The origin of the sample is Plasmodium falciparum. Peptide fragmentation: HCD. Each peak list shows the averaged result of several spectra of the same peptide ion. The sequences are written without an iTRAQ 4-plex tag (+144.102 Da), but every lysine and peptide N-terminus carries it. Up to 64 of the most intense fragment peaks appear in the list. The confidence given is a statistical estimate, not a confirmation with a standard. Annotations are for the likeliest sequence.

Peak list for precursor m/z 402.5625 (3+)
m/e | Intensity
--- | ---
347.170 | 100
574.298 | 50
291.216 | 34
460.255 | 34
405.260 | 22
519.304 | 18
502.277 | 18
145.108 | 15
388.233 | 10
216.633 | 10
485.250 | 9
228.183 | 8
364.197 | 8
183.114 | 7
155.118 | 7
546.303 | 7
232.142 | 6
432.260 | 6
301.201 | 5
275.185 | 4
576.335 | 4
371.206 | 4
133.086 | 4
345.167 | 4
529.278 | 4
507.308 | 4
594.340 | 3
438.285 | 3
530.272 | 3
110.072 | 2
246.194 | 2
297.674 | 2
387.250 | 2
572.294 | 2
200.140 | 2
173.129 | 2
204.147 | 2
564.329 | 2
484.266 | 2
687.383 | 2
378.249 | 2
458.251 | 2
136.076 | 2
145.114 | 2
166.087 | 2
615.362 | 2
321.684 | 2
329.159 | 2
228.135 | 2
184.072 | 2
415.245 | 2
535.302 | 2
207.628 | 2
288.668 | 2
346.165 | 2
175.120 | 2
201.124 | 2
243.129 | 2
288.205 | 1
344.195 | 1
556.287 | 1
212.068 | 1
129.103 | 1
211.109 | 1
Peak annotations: {"y1 +K": 291.216, "y2 +N": 405.260, "y3 +N": 519.304, "b1 +S": 232.142, "b2 +D": 347.170, "b3 +I": 460.255, "b4 +N": 574.298, "b5 +I": 687.383, "y2-H2O": 387.250, "y2-NH3": 388.233, "y3-NH3": 502.277, "y4-NH3": 615.362, "b2-H2O": 329.159, "b4-H2O": 556.287, "a1": 204.147, "a3": 432.260, "a4": 546.303, "internal IN-CO": 200.140, "internal IN": 228.135, "intact tag": 145.108}
Call: SDININNK (confidence 0.99)
Explained intensity: 70%; Order not fixed by the main ion series: none